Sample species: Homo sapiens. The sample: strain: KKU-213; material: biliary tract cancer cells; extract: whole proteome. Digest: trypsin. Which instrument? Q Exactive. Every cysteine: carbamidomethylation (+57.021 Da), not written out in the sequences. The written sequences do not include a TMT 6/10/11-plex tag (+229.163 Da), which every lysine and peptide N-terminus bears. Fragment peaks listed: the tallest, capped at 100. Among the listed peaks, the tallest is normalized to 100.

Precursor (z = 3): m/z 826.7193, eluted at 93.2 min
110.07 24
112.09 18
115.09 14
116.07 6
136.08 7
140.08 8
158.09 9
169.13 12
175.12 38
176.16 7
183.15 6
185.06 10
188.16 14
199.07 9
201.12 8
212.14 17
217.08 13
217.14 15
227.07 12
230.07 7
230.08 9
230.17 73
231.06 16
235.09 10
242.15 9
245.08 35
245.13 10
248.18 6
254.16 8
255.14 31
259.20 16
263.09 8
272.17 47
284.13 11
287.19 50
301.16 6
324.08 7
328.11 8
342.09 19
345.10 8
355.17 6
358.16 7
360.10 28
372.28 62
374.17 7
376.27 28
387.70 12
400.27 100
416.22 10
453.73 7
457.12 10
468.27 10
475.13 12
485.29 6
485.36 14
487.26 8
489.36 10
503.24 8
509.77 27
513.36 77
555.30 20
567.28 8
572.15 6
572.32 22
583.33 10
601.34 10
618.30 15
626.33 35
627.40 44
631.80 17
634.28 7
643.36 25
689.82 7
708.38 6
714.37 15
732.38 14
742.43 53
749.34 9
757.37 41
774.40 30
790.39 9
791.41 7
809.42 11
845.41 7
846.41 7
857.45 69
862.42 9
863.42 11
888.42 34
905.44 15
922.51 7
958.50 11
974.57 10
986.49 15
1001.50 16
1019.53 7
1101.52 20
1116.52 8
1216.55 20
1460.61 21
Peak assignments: 175.12: y1, 272.17: y2, 485.29: y4, 572.32: y5, 643.36: y6, 774.40: y7, 387.70: y7(2+), 905.44: y8, 509.77: y9(2+), 567.28: y10(2+), 631.80: y11(2+), 287.19: b1, 400.27: b2, 513.36: b3, 627.40: b4, 742.43: b5, 857.45: b6, 986.49: b7, 1101.52: b8, 1216.55: b9, 1460.61: b11, 158.09: y1-NH3, 254.16: y2-H2O, 255.14: y2-NH3, 468.27: y4-NH3, 555.30: y5-NH3, 626.33: y6-NH3, 757.37: y7-NH3, 888.42: y8-NH3, 1001.50: y9-NH3, 1116.52: y10-NH3, 259.20: a1, 372.28: a2, 485.36: a3, 958.50: a7, 217.08: internal DE-CO, 217.14: internal LM-CO, 227.07: internal DE-H2O, 230.08: internal ND, 231.06: internal DD, 235.09: internal MM-CO, 245.08: internal DE, 245.13: internal LM, 263.09: internal MM, 301.16: internal SGR, 342.09: internal DDE-H2O, 345.10: internal NDD, 358.16: internal EDL, 360.10: internal DDE, 475.13: internal DDED, 112.09: immonium R-NH3, 230.17: cleaved tag
Rank 1: GIINDDEDDEDLMMASGRPR
Confidence: confident
PTMs: only the fixed ones
Theoretical neutral mass: 2477.1365 Da
Share of listed intensity explained: 74%
Bond coverage: 18 of 19
Protein's organism: Homo sapiens
Measured neutral mass: 2477.136 Da
Order taken from the database: G17-R18